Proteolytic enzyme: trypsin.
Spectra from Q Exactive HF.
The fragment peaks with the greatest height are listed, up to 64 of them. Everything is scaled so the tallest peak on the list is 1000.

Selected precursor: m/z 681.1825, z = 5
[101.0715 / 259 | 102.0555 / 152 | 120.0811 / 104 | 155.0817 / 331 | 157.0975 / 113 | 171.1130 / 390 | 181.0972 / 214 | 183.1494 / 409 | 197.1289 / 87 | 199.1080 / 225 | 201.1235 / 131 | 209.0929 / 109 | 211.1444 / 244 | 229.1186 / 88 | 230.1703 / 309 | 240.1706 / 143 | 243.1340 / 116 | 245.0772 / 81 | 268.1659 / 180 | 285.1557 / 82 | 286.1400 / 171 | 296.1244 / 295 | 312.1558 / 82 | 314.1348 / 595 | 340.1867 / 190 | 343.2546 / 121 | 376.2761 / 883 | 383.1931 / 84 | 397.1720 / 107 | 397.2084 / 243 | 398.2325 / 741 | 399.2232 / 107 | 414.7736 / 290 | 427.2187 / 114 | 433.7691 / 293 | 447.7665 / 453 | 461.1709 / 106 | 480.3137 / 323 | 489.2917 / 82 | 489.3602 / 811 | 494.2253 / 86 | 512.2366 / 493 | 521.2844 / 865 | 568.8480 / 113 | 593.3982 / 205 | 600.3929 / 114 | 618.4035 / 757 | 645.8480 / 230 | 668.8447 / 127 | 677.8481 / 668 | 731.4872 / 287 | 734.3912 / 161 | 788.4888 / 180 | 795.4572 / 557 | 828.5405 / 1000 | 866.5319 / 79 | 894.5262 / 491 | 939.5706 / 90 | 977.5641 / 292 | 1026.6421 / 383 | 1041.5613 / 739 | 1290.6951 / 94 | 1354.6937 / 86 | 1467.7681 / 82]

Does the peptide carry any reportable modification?
Yes, it bears a TMT 6/10/11-plex tag on the N-terminus, oxidation on M7 and a TMT 6/10/11-plex tag on K27.

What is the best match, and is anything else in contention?
[+229.1629]-IHISDVM[+15.9949]PTDLPGLEDLGVQPTPLELK[+229.1629]
Estimated confidence: very high

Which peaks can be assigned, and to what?
376.2761 = y1+, 489.3602 = y2+, 618.4035 = y3+, 731.4872 = y4+, 828.5405 = y5+, 414.7736 = y5++, 1026.6421 = y7+, 343.2546 = b1+, 480.3137 = b2+, 593.3982 = b3+, 795.4572 = b5+, 398.2325 = b5++, 894.5262 = b6+, 447.7665 = b6++, 1041.5613 = b7+, 521.2844 = b7++, 1354.6937 = b10+, 677.8481 = b10++, 1467.7681 = b11+, 734.3912 = b11++, 600.3929 = y3-H2O+, 568.8480 = y8-H2O++, 977.5641 = b7-CH4SO+, 1290.6951 = b10-CH4SO+, 668.8447 = b10-H2O++, 866.5319 = a6+, 155.0817 = internal PG, 157.0975 = internal GV, 171.1130 = internal GL, 181.0972 = internal PT-H2O, 183.1494 = internal LP-CO, 199.1080 = internal PT, 201.1235 = internal IS, 211.1444 = internal LP, 229.1186 = internal DL, 243.1340 = internal LE, 245.0772 = internal ED, 268.1659 = internal LPG, 285.1557 = internal GVQ, 286.1400 = internal DLG, 296.1244 = internal PTD-H2O, 314.1348 = internal PTD, 340.1867 = internal PLE, 383.1931 = internal DLPG, 397.2084 = internal PGLE, 427.2187 = internal PTDL, 461.1709 = internal M[+15.9949]PTD, 512.2366 = internal PGLED, 101.0715 = Imm-Q, 102.0555 = Imm-E, 230.1703 = intact tag

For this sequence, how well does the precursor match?
From the calculated m/z, 681.1787, an error of +5.6 ppm follows.

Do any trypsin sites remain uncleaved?
Count: 0.